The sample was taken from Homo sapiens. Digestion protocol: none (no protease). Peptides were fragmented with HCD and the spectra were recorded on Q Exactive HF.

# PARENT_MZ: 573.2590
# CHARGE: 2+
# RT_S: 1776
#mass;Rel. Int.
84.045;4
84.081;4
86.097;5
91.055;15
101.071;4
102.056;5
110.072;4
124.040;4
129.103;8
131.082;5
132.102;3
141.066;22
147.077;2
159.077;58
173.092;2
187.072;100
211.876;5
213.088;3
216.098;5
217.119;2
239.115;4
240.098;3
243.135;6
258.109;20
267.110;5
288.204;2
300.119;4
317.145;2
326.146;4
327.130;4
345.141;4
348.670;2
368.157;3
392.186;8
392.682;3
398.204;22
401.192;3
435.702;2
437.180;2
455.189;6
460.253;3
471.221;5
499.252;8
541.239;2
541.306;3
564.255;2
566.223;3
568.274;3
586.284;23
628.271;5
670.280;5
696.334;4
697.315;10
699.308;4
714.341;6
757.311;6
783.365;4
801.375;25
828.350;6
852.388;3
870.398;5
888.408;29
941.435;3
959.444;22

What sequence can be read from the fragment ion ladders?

The precursor is at m/z 573.2590, its charge is 2+, and its neutral mass is 1144.503 Da.

y ions in order from the C-terminus, measured from water plus a proton (19.018):
y1 132.102: +113.084 = L/I
y3 398.204: +266.102 = possibly E + H (order not shown)
y4 499.252: +101.048 = T
y5 586.284: +87.032 = S
y6 714.341: +128.057 = Q
y7 801.375: +87.034 = S
y8 888.408: +87.033 = S
y9 959.444: +71.036 = A
From the end of the y ladder to the whole peptide (MH+): 186.07 = possibly W, or A + D, or E + G (order not shown)

The b ladder begins at 1.007 (a proton) and is read from the N-terminus:
b(n) 187.072: +186.065 = possibly W, or A + D, or E + G (order not shown)
b(n) 258.109: +71.037 = A
b(n) 345.141: +87.032 = S

Sequence with mass gaps: (186.065 Da)ASSQST(266.102 Da)L. Any L could be I.

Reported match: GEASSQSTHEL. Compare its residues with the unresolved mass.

186.065 Da is GE, whose residues add up to 186.064.
266.102 Da is HE, whose residues add up to 266.102.
Its calculated mass is 1144.500 Da, and the precursor gives 1144.503.

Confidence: confident
Peak labels: 84.045 is E-H2O immonium, 86.097 is L/I immonium, 101.071 is Q immonium, 102.056 is E immonium, 110.072 is H immonium, 132.102 is y1, 159.077 is a2, 187.072 is b2, 216.098 is internal SQ, 239.115 is internal TH, 240.098 is b3-H2O, 243.135 is y2-H2O, 258.109 is b3, 267.110 is internal HE, 317.145 is a4, 326.146 is internal STH, 327.130 is b4-H2O, 345.141 is b4, 348.670 is y6-H2O²⁺, 368.157 is internal THE, 392.186 is y7-H2O²⁺, 392.682 is y7-NH3²⁺, 398.204 is y3, 401.192 is y7²⁺, 435.702 is y8-H2O²⁺, 455.189 is internal STHE, 471.221 is y9-H2O²⁺, 499.252 is y4, 564.255 is precursor-H2O²⁺, 568.274 is y5-H2O, 586.284 is y5, 696.334 is y6-H2O, 697.315 is y6-NH3, 714.341 is y6, 783.365 is y7-H2O, 801.375 is y7, 870.398 is y8-H2O, 888.408 is y8, 941.435 is y9-H2O, 959.444 is y9